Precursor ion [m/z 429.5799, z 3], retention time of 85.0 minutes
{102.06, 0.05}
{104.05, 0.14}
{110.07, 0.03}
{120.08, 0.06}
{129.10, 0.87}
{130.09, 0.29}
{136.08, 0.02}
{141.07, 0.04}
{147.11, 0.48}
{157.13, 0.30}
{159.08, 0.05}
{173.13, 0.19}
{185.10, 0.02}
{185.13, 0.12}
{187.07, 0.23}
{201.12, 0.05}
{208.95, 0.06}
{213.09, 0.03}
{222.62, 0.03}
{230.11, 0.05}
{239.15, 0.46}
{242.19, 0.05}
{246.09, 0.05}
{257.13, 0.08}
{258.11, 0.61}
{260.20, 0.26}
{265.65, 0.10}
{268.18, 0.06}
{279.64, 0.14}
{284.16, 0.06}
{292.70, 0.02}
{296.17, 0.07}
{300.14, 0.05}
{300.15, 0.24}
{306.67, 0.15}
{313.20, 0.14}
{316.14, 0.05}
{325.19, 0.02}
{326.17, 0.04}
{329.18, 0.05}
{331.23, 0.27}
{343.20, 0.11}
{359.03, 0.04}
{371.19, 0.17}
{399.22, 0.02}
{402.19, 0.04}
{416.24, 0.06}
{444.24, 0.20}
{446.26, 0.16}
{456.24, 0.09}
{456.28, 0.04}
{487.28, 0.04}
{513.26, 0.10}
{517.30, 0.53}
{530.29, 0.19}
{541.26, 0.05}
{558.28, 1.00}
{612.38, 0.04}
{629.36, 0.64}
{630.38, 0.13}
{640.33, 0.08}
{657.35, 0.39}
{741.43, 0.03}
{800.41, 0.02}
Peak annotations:
147.11,y1
260.20,y2
331.23,y3
446.26,y4
517.30,y5
630.38,y6
313.20,b2
444.24,b3
222.62,b3++
558.28,b4
279.64,b4++
657.35,b5
329.18,b5++
130.09,y1-NH3
242.19,y2-H2O
612.38,y6-H2O
296.17,b2-NH3
541.26,b4-NH3
640.33,b5-NH3
129.10,a1
416.24,a3
530.29,a4
629.36,a5
157.13,LA-CO internal
159.08,AD-CO internal
185.13,LA internal
187.07,AD internal
246.09,MN internal
258.11,ADA internal
300.15,LAD internal
371.19,LADA internal
402.19,RMN internal
104.05,immonium M
ID: [Carbamidomethyl]-VRMNVLADALK [0.75]
Precursor neutral mass: 1285.718 Da

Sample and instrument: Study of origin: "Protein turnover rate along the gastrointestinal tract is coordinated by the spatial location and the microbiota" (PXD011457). Taxonomy: Mus musculus. Conditions of this sample: fraction: SAX fraction pH 11. Digested with trypsin. Fragmentation used: HCD.